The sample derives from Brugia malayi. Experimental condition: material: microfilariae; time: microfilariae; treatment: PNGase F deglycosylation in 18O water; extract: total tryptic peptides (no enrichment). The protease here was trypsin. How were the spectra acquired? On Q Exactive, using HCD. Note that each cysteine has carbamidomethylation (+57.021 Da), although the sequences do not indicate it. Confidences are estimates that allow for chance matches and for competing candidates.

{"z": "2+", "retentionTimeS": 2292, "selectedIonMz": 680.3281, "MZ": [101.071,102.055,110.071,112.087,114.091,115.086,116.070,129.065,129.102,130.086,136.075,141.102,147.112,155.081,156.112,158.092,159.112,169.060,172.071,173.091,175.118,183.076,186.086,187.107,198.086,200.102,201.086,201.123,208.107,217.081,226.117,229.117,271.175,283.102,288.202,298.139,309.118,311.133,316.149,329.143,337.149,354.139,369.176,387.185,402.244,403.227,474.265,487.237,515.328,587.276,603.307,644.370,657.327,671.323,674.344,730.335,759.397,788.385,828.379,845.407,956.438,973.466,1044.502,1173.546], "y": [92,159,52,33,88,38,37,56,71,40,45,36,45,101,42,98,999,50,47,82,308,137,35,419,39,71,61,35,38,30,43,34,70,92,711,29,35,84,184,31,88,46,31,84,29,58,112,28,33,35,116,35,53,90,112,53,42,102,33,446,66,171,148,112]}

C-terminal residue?
Arginine [R].

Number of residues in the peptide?
13 residues.

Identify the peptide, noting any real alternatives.
SVEAQGNAEADLR
Assignment confidence: firm

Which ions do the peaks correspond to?
101.071 [Imm-Q] | 102.055 [Imm-E] | 112.087 [Imm-R-NH3] | 158.092 [y1-NH3] | 159.112 [a2] | 172.071 [GN internal] | 173.091 [EA-CO internal] | 175.118 [y1] | 183.076 [EA-H2O internal] | 186.086 [QG internal] | 187.107 [b2] | 200.102 [AQ internal] | 201.086 [EA internal] | 201.123 [VE-CO internal] | 229.117 [VE internal] | 271.175 [y2-NH3] | 288.202 [y2] | 298.139 [b3-H2O] | 311.133 [EAQ-H2O internal] | 316.149 [b3] | 329.143 [EAQ internal] | 369.176 [b4-H2O] | 387.185 [b4] | 403.227 [y3] | 474.265 [y4] | 487.237 [y9²⁺] | 587.276 [y11²⁺] | 603.307 [y5] | 671.323 [parent-H2O²⁺] | 674.344 [y6] | 788.385 [y7] | 828.379 [y8-NH3] | 845.407 [y8] | 956.438 [y9-NH3] | 973.466 [y9] | 1044.502 [y10] | 1173.546 [y11]

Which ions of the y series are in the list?
y1, y2, y3, y4, y5, y6, y7, y8, y9, y10 and y11.